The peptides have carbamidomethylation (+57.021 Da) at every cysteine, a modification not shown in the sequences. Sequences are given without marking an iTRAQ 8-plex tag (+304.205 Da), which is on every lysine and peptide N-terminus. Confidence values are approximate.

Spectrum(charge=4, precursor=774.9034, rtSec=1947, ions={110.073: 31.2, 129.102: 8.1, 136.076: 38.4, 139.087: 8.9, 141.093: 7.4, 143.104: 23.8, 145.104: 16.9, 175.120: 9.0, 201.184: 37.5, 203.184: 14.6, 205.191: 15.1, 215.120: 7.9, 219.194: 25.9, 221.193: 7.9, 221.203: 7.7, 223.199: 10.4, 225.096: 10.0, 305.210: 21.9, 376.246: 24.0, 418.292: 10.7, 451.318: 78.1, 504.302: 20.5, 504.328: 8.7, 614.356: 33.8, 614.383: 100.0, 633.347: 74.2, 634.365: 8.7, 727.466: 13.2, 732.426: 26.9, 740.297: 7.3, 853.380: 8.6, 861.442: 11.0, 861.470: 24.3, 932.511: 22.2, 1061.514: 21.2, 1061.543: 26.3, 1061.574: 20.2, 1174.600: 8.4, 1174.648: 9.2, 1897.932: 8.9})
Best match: AQEVEAELLESHQEETNQLYK, probability 0.99
Monoisotopic mass: 3095.5872 Da | Precursor mass error: -0.9 ppm | Cleavages seen: 12 of 20
Fragment assignments: y1 at 451.318 | y2 at 614.383 | y3 at 727.466 | b1 at 376.246 | b2 at 504.302 | b3 at 633.347 | b4 at 732.426 | b5 at 861.470 | b6 at 932.511 | b7 at 1061.543 | b8 at 1174.648 | b14 at 1897.932 | y17-NH3²⁺ at 1174.600 | H immonium at 110.073 | Y immonium at 136.076

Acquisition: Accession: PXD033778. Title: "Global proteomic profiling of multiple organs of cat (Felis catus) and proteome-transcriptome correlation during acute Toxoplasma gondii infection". Source species: Felis catus. Conditions of this sample: time: 7 days post-infection. Enzyme used for proteolysis: trypsin. Spectrometer: TripleTOF 5600.